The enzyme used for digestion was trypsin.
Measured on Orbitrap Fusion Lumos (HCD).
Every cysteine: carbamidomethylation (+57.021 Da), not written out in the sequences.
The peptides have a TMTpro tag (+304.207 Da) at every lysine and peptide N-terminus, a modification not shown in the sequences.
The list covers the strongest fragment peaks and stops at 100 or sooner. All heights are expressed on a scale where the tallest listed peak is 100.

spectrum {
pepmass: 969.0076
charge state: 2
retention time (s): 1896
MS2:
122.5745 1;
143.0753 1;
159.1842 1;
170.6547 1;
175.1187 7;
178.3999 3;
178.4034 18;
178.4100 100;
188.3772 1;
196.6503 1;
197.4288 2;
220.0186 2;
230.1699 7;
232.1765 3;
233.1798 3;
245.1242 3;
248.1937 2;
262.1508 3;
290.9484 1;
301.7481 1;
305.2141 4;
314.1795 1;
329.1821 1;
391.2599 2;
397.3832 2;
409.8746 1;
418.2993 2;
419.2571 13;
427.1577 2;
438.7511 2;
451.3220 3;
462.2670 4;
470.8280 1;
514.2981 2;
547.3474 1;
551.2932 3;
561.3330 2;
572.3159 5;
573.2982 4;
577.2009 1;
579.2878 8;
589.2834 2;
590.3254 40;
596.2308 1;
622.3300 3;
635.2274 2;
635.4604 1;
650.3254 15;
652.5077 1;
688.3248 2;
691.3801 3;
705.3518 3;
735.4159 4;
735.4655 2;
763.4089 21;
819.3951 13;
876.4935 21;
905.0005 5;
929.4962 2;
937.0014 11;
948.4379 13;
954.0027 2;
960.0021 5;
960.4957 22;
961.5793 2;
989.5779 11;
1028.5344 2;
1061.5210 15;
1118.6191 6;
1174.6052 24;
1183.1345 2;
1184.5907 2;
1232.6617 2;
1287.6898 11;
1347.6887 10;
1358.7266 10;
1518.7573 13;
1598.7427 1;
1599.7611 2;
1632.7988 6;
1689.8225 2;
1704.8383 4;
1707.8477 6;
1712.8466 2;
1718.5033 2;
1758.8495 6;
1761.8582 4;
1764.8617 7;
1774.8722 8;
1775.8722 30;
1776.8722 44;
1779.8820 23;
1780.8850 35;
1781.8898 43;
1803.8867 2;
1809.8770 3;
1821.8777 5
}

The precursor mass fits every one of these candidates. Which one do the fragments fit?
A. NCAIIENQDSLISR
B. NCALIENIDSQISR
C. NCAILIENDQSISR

Result: C, NCAILIENDQSISR.

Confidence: high, 99%
Peak annotations: y(1) at 175.1187; y(2)-NH3 at 245.1242; y(2) at 262.1508; cleaved tag at 305.2141; internal QSI at 329.1821; a(1) at 391.2599; b(1) at 419.2571; y(4) at 462.2670; a(2) at 551.2932; y(5)-H2O at 572.3159; y(5)-NH3 at 573.2982; b(2) at 579.2878; y(5) at 590.3254; a(3) at 622.3300; b(3) at 650.3254; y(6)-NH3 at 688.3248; y(6) at 705.3518; a(4) at 735.4159; b(4) at 763.4089; y(7) at 819.3951; b(5) at 876.4935; y(8) at 948.4379; precursor-H2O(2+) at 960.0021; precursor-NH3(2+) at 960.4957; a(6) at 961.5793; b(6) at 989.5779; y(9) at 1061.5210; b(7) at 1118.6191; y(10) at 1174.6052; b(8) at 1232.6617; y(11) at 1287.6898; b(9) at 1347.6887; y(12) at 1358.7266; y(13) at 1518.7573